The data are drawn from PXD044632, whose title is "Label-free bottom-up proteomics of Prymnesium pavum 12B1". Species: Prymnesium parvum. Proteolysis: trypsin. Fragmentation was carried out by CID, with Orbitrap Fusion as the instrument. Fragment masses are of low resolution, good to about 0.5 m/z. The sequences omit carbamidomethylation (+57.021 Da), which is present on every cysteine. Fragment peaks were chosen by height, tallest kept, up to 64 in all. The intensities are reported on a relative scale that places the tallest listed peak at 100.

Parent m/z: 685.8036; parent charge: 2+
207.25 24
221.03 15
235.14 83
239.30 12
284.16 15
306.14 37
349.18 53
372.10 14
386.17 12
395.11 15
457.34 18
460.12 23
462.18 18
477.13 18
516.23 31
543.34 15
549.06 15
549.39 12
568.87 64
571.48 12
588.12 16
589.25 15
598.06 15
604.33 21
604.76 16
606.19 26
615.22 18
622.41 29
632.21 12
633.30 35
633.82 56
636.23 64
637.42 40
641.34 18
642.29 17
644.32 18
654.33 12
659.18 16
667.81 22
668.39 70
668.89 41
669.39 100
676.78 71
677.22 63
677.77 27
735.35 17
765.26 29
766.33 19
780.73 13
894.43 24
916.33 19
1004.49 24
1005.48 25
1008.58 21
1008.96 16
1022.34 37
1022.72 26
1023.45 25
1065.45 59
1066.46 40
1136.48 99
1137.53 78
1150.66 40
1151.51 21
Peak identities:
* 207.25 = a2
* 221.03 = y2
* 235.14 = b2
* 306.14 = b3
* 349.18 = y3
* 460.12 = b5-17
* 462.18 = y4
* 477.13 = b5
* 549.06 = y5
* 568.87 = y11(2+)
* 588.12 = b6-18
* 604.33 = y12(2+)
* 606.19 = b6
* 633.30 = b12(2+)
* 636.23 = y6
* 676.78 = p-18(2+)
* 735.35 = b7
* 765.26 = y7
* 894.43 = y8
* 1004.49 = b10-18
* 1005.48 = b10-17
* 1008.58 = y9
* 1022.34 = b10
* 1065.45 = y10
* 1066.46 = y10 iso1
* 1136.48 = y11
* 1137.53 = y11 iso1
* 1150.66 = b11
* 1151.51 = b11 iso1
Match: YAAGNEESSLKDS
Conf.: near certain
Formula: C56H87N15O25; Calculated monoisotopic mass: 1369.5998 Da; Mass error: -5.2 ppm; Cleavages seen: 12 of 12; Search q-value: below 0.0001; Source protein: TLC domain-containing protein (AB1Y20_020269, A0AB34JUQ8); Order not shown by the fragments: none